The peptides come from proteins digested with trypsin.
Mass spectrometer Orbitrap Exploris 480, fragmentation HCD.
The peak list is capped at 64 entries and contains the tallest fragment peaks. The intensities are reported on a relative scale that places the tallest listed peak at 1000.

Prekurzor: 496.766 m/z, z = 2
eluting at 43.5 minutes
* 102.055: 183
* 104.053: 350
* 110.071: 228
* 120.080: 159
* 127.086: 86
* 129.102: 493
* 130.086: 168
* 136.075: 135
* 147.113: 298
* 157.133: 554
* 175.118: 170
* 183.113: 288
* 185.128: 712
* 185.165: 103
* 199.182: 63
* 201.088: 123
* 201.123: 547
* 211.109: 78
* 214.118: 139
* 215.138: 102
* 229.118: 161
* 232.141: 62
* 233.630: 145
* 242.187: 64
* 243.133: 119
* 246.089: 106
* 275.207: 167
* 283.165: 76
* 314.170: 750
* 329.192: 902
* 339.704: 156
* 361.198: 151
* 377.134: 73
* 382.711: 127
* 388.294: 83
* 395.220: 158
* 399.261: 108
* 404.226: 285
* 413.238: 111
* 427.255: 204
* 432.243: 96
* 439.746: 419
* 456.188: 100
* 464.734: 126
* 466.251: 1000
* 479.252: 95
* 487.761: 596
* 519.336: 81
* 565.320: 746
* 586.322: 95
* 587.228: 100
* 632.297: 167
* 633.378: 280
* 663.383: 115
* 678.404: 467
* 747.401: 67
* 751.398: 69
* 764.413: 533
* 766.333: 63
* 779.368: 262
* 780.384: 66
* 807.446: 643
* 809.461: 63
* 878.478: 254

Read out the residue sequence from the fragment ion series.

Precursor m/z 496.766, charge 2+, neutral mass 991.517 Da.

The y ions, taken from the C-terminus, build up from water plus a proton (19.018):
y1 147.113: +128.095 = K
y2 275.207: +128.094 = K
y3 388.294: +113.087 = L/I
y4 519.336: +131.042 = M
y5 633.378: +114.042 = N
y6 764.413: +131.035 = M
From the last y ion up to MH+: 228.11 = a gap that fits D + L/I, or E + V, or M + P (order open)

That gives [gap 228.11]MNMLKK; these steps do not settle the rest. Each L may be isoleucine.

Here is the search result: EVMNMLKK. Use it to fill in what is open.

EV weighs 228.111, for the gap of 228.11.
Its calculated mass is 991.519 Da, and the precursor gives 991.517.

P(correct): 99%
Peak annotations:
ion	m/z
prec-H2O(2+)	487.761
a2	201.123
y6	764.413
y1-H2O	129.102
imm M	104.053
y1	147.113
y5	633.378
a1	102.055
y1-NH3	130.086
y2	275.207
b2	229.118
y6(2+)	382.711
b4-H2O	456.188
b5-H2O	587.228
y7(2+)	432.243
y3	388.294
y4	519.336
b2-H2O	211.109
int. MNM	377.134
Likely interfering peptide: LAELVHPGR [z=2] - y1 175.118, b2 185.128, y2 232.141, b3 314.170, y3 329.192, b4 427.255, y4 466.251, y5 565.320, b6 663.383, y6 678.404, y7 807.446, y8 878.478